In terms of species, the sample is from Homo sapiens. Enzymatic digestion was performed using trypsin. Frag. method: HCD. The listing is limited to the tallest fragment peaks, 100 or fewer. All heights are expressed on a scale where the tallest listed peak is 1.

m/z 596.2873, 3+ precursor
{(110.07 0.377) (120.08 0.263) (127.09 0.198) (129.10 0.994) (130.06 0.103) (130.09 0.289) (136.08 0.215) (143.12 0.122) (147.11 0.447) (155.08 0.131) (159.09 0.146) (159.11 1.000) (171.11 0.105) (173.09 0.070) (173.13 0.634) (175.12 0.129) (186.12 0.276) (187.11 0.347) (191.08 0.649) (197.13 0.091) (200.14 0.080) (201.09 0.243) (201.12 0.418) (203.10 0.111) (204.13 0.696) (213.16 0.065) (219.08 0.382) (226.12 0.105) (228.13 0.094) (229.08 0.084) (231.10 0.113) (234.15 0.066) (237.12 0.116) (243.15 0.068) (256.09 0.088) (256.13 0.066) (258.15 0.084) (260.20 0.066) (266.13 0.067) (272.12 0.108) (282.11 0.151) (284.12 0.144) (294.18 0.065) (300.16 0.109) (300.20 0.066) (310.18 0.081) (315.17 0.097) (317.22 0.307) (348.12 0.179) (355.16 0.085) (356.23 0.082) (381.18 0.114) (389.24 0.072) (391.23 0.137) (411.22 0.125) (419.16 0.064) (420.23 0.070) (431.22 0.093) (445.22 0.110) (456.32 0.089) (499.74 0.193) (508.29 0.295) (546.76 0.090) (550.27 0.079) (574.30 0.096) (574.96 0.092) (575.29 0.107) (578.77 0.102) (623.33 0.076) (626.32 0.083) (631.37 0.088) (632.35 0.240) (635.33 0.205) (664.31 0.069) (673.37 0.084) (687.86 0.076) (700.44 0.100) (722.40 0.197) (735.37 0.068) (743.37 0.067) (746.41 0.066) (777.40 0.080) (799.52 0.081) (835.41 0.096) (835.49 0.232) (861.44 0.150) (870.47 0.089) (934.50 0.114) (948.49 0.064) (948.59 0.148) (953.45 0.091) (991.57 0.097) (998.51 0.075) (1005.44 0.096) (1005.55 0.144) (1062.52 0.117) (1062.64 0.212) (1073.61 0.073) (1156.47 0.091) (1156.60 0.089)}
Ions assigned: y1 +K = 147.11 | y2 +G = 204.13 | y3 +I = 317.22 | y3++ = 159.11 | y8++ = 499.74 | y10++ +GT = 578.77 | b2 +M[+15.9949]A = 219.08 | b3 +E = 348.12 | b4 +A = 419.16 | y1-H2O = 129.10 | y1-NH3 = 130.09 | y2-H2O = 186.12 | y2-NH3 = 187.11 | y11-H2O++ = 626.32 | b2-CH4SO = 155.08 | b3-CH4SO = 284.12 | b4-CH4SO = 355.16 | a2 = 191.08 | int(AEA) = 272.12 | int(EAV) = 300.16 | imm(H) = 110.07 | imm(W) = 159.09
Proposed peptide: M[+15.9949]AEAVLGTHDDWQIGK
Posterior probability: 99%
Could also be: none found
Modifications: oxidation on M1
Formula: C77H119N21O26S
Calculated monoisotopic mass: 1785.8356 Da
Precursor error: +2.5 ppm
Share of listed intensity explained: 43%
Backbone bonds with an ion: 8 of 15
From protein: Unconventional myosin-VIIa (MYO7A, Q13402)
Residues whose order the peaks leave open: M1-A2, V5-L6, G7-T8, H9-Q13